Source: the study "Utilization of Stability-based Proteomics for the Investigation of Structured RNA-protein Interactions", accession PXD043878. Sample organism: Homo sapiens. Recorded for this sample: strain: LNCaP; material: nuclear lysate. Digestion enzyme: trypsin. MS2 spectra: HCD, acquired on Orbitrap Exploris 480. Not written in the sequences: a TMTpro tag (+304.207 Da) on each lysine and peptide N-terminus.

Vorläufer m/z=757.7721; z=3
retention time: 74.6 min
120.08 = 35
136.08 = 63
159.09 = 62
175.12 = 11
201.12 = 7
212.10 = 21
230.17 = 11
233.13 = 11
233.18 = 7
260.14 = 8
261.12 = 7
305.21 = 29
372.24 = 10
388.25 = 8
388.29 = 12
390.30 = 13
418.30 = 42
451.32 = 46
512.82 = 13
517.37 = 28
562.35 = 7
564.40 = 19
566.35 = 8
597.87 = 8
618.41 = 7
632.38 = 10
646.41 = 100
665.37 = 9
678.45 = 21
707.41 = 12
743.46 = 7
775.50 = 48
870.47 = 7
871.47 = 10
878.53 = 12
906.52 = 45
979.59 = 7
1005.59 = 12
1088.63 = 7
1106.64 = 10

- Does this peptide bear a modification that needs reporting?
  No modifications to list.

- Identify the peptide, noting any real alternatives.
  1) IVEPYVTWGFPNLK (prob. 0.99)

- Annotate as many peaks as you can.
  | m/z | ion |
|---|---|
| 120.08 | Imm-F |
| 136.08 | Imm-Y |
| 159.09 | Imm-W |
| 201.12 | int. VT |
| 212.10 | int. PN |
| 233.13 | int. PY-CO |
| 261.12 | int. PY |
| 305.21 | intact tag |
| 388.25 | y4++ |
| 390.30 | a1+ |
| 418.30 | b1+ |
| 451.32 | y1+ |
| 517.37 | b2+ |
| 564.40 | y2+ |
| 618.41 | a3+ |
| 646.41 | b3+ |
| 678.45 | y3+ |
| 743.46 | b4+ |
| 775.50 | y4+ |
| 878.53 | a5+ |
| 906.52 | b5+ |
| 979.59 | y6+ |
| 1005.59 | b6+ |
| 1088.63 | b7-H2O+ |
| 1106.64 | b7+ |

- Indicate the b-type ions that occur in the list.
  b1, b2, b3, b4, b5, b6 and b7.

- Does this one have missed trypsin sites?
  The peptide contains none.

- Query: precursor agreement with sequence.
  Computed m/z 757.7726, giving -0.7 ppm error.

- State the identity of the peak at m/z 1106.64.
  The peak at m/z 1106.64 is the ion b7+, which here means the first 7 residues (IVEPYVT), charge 1+.